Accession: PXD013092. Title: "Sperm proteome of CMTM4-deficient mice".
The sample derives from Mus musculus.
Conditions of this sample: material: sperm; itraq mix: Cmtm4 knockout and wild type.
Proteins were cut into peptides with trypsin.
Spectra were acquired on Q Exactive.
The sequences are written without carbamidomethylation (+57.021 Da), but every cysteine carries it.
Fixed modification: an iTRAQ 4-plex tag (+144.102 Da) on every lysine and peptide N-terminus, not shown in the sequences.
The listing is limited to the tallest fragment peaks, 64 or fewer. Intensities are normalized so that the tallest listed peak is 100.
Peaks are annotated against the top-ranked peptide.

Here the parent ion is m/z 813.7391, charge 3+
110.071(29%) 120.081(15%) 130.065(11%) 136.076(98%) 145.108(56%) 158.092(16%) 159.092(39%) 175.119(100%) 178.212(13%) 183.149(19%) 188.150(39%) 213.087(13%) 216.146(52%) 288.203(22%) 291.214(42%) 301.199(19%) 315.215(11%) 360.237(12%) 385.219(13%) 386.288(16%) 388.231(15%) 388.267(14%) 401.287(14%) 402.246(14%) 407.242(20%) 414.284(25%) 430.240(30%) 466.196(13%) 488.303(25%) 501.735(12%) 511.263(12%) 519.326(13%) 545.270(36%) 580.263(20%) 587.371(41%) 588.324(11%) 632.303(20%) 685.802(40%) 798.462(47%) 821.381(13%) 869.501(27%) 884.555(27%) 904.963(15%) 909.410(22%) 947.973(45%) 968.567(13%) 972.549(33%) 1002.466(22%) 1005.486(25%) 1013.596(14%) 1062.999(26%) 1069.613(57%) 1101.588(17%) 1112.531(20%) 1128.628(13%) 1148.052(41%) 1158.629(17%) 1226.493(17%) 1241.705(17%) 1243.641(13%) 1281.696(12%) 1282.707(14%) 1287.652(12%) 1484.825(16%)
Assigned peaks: 136.076 (imm. Y); 145.108 (tag ion); 158.092 (y(1)-NH3+); 159.092 (imm. W); 175.119 (y(1)+); 188.150 (a(1)+); 216.146 (b(1)+); 288.203 (y(2)+); 315.215 (b(2)+); 385.219 (y(3)-NH3+); 402.246 (y(3)+); 430.240 (b(3)+); 511.263 (internal PIWN); 545.270 (b(4)+); 588.324 (y(4)+); 632.303 (b(5)+); 798.462 (y(6)+); 869.501 (y(7)+); 909.410 (b(7)+); 947.973 (y(16)++); 968.567 (y(8)+); 1005.486 (y(17)++); 1062.999 (y(18)++); 1069.613 (y(9)+); 1112.531 (y(19)++)
Top candidate: AVDDSYNVQPDTVAPIWNLR + a sodium ion in place of a proton (+21.982 Da) (site open) (0.90)
Protein match: Sulfite oxidase, mitochondrial (Suox, Q8R086)
Location: 511-530
Organism: Mus musculus
Observed mass: 2438.195 Da